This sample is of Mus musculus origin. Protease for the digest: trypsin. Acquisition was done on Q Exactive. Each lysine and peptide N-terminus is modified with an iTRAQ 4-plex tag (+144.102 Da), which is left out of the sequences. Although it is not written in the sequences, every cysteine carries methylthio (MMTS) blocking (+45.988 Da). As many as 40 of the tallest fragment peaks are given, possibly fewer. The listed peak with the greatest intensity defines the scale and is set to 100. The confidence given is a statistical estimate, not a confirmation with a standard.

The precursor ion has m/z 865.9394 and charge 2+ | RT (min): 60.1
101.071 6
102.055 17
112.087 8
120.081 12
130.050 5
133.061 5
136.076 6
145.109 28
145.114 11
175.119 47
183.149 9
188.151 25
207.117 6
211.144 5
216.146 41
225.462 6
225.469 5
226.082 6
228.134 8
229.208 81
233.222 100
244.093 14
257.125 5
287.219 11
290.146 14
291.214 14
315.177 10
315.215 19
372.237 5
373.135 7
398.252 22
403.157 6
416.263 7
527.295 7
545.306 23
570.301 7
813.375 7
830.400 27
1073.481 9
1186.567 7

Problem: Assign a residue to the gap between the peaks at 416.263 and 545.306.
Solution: A gap of 129.043 fits glutamate (E), residue mass 129.043.

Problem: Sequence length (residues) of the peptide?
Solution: The peptide is 14 residues long.

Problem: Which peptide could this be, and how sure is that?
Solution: AVTELNEPLSNEDR
How sure: 0.99

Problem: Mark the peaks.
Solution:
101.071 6 ?
102.055 17 imm(E)
112.087 8 imm(R-17)
120.081 12 ?
130.050 5 ?
133.061 5 ?
136.076 6 ?
145.109 28 whole tag
145.114 11 ?
175.119 47 y1
183.149 9 internal PL-28
188.151 25 a1
207.117 6 ?
211.144 5 internal PL
216.146 41 b1
225.462 6 ?
225.469 5 ?
226.082 6 internal NE-18
228.134 8 internal LN
229.208 81 ?
233.222 100 ?
244.093 14 internal NE
257.125 5 ?
287.219 11 a2
290.146 14 y2
291.214 14 ?
315.177 10 ?
315.215 19 b2
372.237 5 ?
373.135 7 ?
398.252 22 b3-18
403.157 6 ?
416.263 7 b3
527.295 7 b4-18
545.306 23 b4
570.301 7 ?
813.375 7 y7-17
830.400 27 y7
1073.481 9 y9
1186.567 7 y10

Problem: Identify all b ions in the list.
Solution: b1, b2, b3 and b4.

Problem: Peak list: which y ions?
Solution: y1, y2, y7, y9 and y10.